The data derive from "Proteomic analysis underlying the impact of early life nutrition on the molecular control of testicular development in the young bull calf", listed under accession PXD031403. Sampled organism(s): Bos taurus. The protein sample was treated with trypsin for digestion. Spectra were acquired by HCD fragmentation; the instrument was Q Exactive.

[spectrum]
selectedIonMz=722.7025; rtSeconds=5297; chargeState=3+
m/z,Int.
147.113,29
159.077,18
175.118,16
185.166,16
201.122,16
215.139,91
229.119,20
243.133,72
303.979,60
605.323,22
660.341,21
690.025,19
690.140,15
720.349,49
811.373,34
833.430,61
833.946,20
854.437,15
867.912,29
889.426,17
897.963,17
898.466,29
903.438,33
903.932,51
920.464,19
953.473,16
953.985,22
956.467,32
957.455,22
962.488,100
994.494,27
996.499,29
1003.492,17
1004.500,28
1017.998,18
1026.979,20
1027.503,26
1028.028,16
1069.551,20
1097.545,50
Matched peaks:
y1 +K 147.113
y5 605.323
y6 +D 720.349
y7 +L 833.430
y8 +Y 996.499
y9 +T 1097.545
y15^2 897.963
y16^2 +E 962.488
b2 +LE 243.133
b8 956.467
b9 +I 1069.551
y16-H2O^2 953.473
y17-H2O^2 1017.998
a2 215.139
int(LD-CO) 201.122
int(LD) 229.119
y15^2+i 898.466
Assignment: LEEEADRLITYLDQTTQK, 99%
Mods: none; Elemental formula: C93H152N24O35; Monoisotopic mass: 2165.0852 Da; Error: +0.2 ppm; Intensity explained: 54%; Cleavages seen: 9 of 17; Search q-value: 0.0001; Source protein: Cullin-4B (CUL4B, A0AAA9T9F6); Location: 436-453; Neutral mass: 2165.086 Da